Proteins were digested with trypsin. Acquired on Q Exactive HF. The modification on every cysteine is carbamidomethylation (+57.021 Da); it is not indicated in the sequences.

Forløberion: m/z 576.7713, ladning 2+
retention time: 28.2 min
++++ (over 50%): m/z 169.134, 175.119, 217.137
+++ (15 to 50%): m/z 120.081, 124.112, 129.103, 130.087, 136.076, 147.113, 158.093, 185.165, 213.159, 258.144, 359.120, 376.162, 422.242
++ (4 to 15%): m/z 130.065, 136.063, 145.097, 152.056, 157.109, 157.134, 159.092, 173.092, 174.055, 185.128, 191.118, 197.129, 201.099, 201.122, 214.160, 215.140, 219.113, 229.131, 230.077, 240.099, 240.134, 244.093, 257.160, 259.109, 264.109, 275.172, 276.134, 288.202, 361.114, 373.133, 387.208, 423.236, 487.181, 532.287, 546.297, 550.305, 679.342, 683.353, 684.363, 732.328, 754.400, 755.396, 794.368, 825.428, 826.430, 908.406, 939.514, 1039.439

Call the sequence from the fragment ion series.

The precursor ion at m/z 576.7713 carries charge 2+, so its neutral mass is 1151.528 Da.

The y series is read from the C-terminus and starts from water plus a proton (19.018):
y1 147.113: +128.095 = K
y2 275.172: +128.059 = Q
y3 422.242: +147.070 = F
y4 550.305: +128.063 = Q
y5 679.342: +129.037 = E
y6 794.368: +115.026 = D
y7 908.406: +114.038 = N
y8 1039.439: +131.033 = M
How far from the last y ion to MH+? 113.10 = L/I

IMNDEQFQK is the matched peptide, and its calculated mass is 1151.528 Da. These steps cannot tell L from I.

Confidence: firm, 99%
Peak annotations: 120.081: imm F, 129.103: y1-18, 130.087: y1-17, 147.113: y1, 217.137: a2, 257.160: y2-18, 258.144: y2-17, 275.172: y2, 359.120: internal NDE, 373.133: internal DEQ, 422.242: y3, 487.181: internal NDEQ, 532.287: y4-18, 550.305: y4, 679.342: y5, 794.368: y6, 908.406: y7, 1039.439: y8